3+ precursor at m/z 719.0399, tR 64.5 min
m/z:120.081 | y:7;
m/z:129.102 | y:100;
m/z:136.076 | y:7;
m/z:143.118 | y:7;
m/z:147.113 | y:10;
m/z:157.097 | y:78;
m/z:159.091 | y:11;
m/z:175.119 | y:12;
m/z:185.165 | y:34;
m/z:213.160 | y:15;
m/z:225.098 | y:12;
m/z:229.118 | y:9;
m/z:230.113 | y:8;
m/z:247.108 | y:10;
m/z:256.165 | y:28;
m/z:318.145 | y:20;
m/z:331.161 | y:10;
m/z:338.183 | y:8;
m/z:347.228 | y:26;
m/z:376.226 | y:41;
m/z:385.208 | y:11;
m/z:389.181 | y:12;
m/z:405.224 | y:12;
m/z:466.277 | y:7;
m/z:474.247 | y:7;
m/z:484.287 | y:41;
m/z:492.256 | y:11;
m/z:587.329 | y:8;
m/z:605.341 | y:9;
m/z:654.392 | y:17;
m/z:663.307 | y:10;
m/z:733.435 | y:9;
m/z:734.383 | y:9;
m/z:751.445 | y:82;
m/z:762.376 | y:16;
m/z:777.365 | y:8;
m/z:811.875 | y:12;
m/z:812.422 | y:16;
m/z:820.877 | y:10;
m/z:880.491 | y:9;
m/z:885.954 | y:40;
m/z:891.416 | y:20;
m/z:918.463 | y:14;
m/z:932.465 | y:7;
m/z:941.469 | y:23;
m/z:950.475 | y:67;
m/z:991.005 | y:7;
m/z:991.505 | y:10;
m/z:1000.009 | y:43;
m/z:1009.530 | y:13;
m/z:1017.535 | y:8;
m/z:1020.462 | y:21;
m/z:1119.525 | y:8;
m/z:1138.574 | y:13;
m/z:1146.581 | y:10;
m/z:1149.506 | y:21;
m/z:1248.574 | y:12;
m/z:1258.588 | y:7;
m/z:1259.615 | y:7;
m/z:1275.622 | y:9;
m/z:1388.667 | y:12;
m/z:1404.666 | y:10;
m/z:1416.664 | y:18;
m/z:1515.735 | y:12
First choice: [+43.0058]-LVEFTREVEEEPGIHSLK (99%)
PTMs: carbamylation on the N-terminus | Chemical formula: C95H151N25O32 | Error: +1.0 ppm | Matched intensity: 69% | Cleavages seen: 13 of 17 | Observed mass: 2154.098 Da
Peak labels:
m/z:120.081 | y:7 | ann:immonium F;
m/z:129.102 | y:100 | ann:a1;
m/z:136.076 | y:7 | ann:unassigned;
m/z:143.118 | y:7 | ann:unassigned;
m/z:147.113 | y:10 | ann:y1;
m/z:157.097 | y:78 | ann:b1;
m/z:159.091 | y:11 | ann:unassigned;
m/z:175.119 | y:12 | ann:unassigned;
m/z:185.165 | y:34 | ann:unassigned;
m/z:213.160 | y:15 | ann:unassigned;
m/z:225.098 | y:12 | ann:internal-HS;
m/z:229.118 | y:9 | ann:internal-VE;
m/z:230.113 | y:8 | ann:unassigned;
m/z:247.108 | y:10 | ann:unassigned;
m/z:256.165 | y:28 | ann:b2;
m/z:318.145 | y:20 | ann:unassigned;
m/z:331.161 | y:10 | ann:unassigned;
m/z:338.183 | y:8 | ann:internal-IHS;
m/z:347.228 | y:26 | ann:y3;
m/z:376.226 | y:41 | ann:y7²⁺;
m/z:385.208 | y:11 | ann:b3;
m/z:389.181 | y:12 | ann:unassigned;
m/z:405.224 | y:12 | ann:internal-FTR;
m/z:466.277 | y:7 | ann:y4-H2O;
m/z:474.247 | y:7 | ann:unassigned;
m/z:484.287 | y:41 | ann:y4;
m/z:492.256 | y:11 | ann:internal-PGIHS;
m/z:587.329 | y:8 | ann:unassigned;
m/z:605.341 | y:9 | ann:internal-PGIHSL;
m/z:654.392 | y:17 | ann:y6;
m/z:663.307 | y:10 | ann:unassigned;
m/z:733.435 | y:9 | ann:y7-H2O;
m/z:734.383 | y:9 | ann:unassigned;
m/z:751.445 | y:82 | ann:y7;
m/z:762.376 | y:16 | ann:unassigned;
m/z:777.365 | y:8 | ann:unassigned;
m/z:811.875 | y:12 | ann:unassigned;
m/z:812.422 | y:16 | ann:y14²⁺;
m/z:820.877 | y:10 | ann:unassigned;
m/z:880.491 | y:9 | ann:y8;
m/z:885.954 | y:40 | ann:y15²⁺;
m/z:891.416 | y:20 | ann:unassigned;
m/z:918.463 | y:14 | ann:b7;
m/z:932.465 | y:7 | ann:unassigned;
m/z:941.469 | y:23 | ann:y16-H2O²⁺;
m/z:950.475 | y:67 | ann:y16²⁺;
m/z:991.005 | y:7 | ann:y17-H2O²⁺;
m/z:991.505 | y:10 | ann:y17-H2O²⁺ 13C;
m/z:1000.009 | y:43 | ann:y17²⁺;
m/z:1009.530 | y:13 | ann:y9;
m/z:1017.535 | y:8 | ann:b8;
m/z:1020.462 | y:21 | ann:unassigned;
m/z:1119.525 | y:8 | ann:unassigned;
m/z:1138.574 | y:13 | ann:y10;
m/z:1146.581 | y:10 | ann:b9;
m/z:1149.506 | y:21 | ann:unassigned;
m/z:1248.574 | y:12 | ann:unassigned;
m/z:1258.588 | y:7 | ann:b10-NH3;
m/z:1259.615 | y:7 | ann:unassigned;
m/z:1275.622 | y:9 | ann:b10;
m/z:1388.667 | y:12 | ann:unassigned;
m/z:1404.666 | y:10 | ann:b11;
m/z:1416.664 | y:18 | ann:unassigned;
m/z:1515.735 | y:12 | ann:unassigned

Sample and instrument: This sample is of Homo sapiens origin. Sample details: clinical group: histologically normal; time: adult; material: natural killer cells; extract: basic reversed-phase peptide fractionation; method: basic reversed-phase fractionation, LTQ Orbitrap Elite; fraction: 12. Fragmentation | HCD.